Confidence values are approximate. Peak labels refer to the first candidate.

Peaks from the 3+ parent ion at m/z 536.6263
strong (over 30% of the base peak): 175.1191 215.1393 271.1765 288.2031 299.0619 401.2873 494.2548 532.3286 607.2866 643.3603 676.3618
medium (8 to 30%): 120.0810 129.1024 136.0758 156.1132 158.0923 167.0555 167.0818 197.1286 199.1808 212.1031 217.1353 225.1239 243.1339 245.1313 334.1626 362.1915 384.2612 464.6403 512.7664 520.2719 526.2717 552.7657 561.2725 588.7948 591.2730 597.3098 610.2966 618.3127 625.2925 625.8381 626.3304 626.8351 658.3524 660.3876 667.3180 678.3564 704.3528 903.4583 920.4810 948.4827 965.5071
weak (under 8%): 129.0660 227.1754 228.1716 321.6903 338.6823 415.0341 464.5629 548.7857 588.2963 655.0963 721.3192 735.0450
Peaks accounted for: none
Candidate: none found
Observed mass: 1606.857 Da

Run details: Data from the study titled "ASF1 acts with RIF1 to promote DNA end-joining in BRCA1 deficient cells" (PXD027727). Organism of origin: Homo sapiens. The sample: strain: HEK293T; material: cells; genotype: overexpression of SFB-tagged ASF1A; treatment: bait: SFB-ASF1A; extract: tandem affinity purification. Proteins were proteolysed with trypsin. MS/MS on Q Exactive HF, fragmentation by HCD.